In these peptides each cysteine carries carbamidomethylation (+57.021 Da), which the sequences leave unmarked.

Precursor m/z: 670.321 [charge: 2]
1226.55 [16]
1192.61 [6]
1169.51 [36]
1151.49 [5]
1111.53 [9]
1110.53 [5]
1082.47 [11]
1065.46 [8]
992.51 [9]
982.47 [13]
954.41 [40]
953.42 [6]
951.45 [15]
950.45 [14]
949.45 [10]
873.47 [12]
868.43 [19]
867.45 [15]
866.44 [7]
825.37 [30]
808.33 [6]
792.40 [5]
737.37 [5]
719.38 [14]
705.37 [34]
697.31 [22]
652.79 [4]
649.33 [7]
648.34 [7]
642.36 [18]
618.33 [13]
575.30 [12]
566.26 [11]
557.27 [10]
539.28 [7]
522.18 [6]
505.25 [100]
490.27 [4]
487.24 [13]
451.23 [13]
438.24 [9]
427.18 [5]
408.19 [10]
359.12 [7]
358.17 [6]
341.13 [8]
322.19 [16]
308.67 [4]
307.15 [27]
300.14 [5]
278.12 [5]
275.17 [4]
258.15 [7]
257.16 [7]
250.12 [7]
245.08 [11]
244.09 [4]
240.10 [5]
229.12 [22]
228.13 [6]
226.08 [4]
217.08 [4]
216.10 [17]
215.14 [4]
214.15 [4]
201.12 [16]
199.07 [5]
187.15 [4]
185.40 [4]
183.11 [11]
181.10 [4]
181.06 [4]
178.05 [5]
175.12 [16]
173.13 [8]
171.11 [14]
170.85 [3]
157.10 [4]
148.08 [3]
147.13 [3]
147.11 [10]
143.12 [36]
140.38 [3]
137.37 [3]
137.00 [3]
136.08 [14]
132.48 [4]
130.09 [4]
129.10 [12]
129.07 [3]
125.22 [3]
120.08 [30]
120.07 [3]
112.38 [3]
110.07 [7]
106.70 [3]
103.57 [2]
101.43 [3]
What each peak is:
- 147.11: y1
- 307.15: y2
- 408.19: y3
- 505.25: y4
- 618.33: y5
- 705.37: y6
- 868.43: y7
- 982.47: y8
- 1111.53: y9
- 1226.55: y10
- 229.12: b2
- 358.17: b3
- 129.10: y1-H2O
- 130.09: y1-NH3
- 487.24: y4-H2O
- 201.12: a2
- 359.12: DEN internal
- 136.08: imm(Y)
Candidate peptides:
1. IDENYSLPTCK, confident, 99%
Modified residues: only the fixed ones
Molecular formula: C57H90N14O21S
Intensity explained: 33%
Bonds covered: 10 of 10
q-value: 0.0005
Protein's organism: Homo sapiens
Order not shown by the fragments: none

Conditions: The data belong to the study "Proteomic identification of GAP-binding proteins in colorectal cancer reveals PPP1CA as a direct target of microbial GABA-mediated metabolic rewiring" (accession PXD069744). The origin of the sample is Homo sapiens. Conditions of this sample: strain: RKO; material: cell lysate; health: colorectal cancer; treatment: glyceraldehyde 3-phosphate. Protease: trypsin. Precursors were fragmented using HCD; instrument: Orbitrap Fusion Lumos.